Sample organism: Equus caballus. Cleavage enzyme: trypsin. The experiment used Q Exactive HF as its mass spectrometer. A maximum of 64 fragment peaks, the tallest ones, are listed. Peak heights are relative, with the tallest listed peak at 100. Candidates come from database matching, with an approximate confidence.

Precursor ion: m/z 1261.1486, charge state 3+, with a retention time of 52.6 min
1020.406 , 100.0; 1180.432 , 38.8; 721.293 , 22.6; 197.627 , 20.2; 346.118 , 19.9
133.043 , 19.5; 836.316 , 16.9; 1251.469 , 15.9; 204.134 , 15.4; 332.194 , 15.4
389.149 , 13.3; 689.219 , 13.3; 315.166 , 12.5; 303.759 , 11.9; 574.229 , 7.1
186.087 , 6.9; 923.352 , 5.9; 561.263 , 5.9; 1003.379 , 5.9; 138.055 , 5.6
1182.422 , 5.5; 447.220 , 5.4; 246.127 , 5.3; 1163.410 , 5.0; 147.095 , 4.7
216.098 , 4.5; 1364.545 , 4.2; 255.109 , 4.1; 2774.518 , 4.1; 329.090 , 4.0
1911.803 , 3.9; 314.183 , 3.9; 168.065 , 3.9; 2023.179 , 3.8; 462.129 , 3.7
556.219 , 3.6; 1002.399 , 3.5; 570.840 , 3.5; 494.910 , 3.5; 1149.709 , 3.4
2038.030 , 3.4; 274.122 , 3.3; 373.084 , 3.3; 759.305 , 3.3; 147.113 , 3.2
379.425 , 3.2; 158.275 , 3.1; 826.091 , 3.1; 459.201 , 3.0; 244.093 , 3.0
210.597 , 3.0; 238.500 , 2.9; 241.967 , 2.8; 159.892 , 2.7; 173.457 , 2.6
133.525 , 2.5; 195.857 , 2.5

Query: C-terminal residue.
K = lysine.

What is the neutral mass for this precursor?
3780.424 Da, calculated as (m/z − 1.00728) × 3.

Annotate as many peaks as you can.
y(1) +K 147.113
y(2) +G 204.134
y(3) +Q 332.194
y(4) +D 447.220
y(5) +N 561.263
y(6) +C(+57.02) 721.293
y(7) +D 836.316
y(8) +S 923.352
y(9) +P 1020.406
y(10) +C(+57.02) 1180.432
y(11) +A 1251.469
y(12) +L 1364.545
b(2) +GQ 186.087
b(3) +C(+57.02) 346.118
b(4) +L 459.201
b(5) +D 574.229
b(7) +GQ 759.305
y(3)-H2O 314.183
y(3)-NH3 315.166
y(9)-H2O 1002.399
y(9)-NH3 1003.379
y(10)-NH3 1163.410
b(3)-NH3 329.090
b(5)-H2O 556.219
internal SQ 216.098
internal DQ 244.093
internal C(+57.02)L-CO 246.127
internal C(+57.02)L 274.122
internal C(+57.02)LD 389.149
internal C(+57.02)DEG 462.129
internal PSDC(+57.02)ND 689.219
imm. C(cam) 133.043

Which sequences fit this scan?
GQC(+57.02)LDGQC(+57.02)LC(+57.02)DEGFTGEDC(+57.02)SQLAC(+57.02)PSDC(+57.02)NDQGK
Estimated confidence: 99%
Also possible: none

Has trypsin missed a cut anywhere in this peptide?
There are none.